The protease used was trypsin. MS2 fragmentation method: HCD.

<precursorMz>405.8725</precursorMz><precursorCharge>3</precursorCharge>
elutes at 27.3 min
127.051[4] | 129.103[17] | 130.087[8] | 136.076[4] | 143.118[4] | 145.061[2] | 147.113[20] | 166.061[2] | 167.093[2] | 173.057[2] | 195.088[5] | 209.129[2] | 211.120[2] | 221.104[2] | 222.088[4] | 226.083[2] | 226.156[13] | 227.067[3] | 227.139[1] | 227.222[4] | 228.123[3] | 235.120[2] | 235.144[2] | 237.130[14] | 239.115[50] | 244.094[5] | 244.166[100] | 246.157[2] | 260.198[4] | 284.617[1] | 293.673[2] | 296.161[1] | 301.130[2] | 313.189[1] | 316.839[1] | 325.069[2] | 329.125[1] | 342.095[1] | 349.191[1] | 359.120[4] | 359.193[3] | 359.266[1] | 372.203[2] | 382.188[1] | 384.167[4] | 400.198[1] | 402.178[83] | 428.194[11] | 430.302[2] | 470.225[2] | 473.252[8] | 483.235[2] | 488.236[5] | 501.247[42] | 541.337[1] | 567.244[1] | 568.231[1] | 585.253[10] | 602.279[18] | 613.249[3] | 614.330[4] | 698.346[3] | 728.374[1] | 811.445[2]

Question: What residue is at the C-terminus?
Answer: Lysine, i.e. K.

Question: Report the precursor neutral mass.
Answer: In daltons, 1214.596, from (m/z − 1.00728) × 3.

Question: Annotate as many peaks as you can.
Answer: 129.103 = y1-H2O | 130.087 = y1-NH3 | 136.076 = immonium Y | 147.113 = y1 | 211.120 = a2 | 221.104 = b2-H2O | 226.083 = int. NE-H2O | 226.156 = y2-H2O | 227.139 = y2-NH3 | 239.115 = b2 | 244.094 = int. NE | 244.166 = y2 | 301.130 = int. HY | 359.120 = int. NED | 359.193 = y3 | 384.167 = b3-H2O | 400.198 = precursor-NH3^3 | 402.178 = b3 | 470.225 = y4-H2O | 473.252 = a4 | 483.235 = b4-H2O | 488.236 = y4 | 501.247 = b4 | 585.253 = y5-NH3 | 602.279 = y5 | 614.330 = b5 | 728.374 = b6

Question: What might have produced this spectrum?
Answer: THYVINEDPK
ID confidence: 99%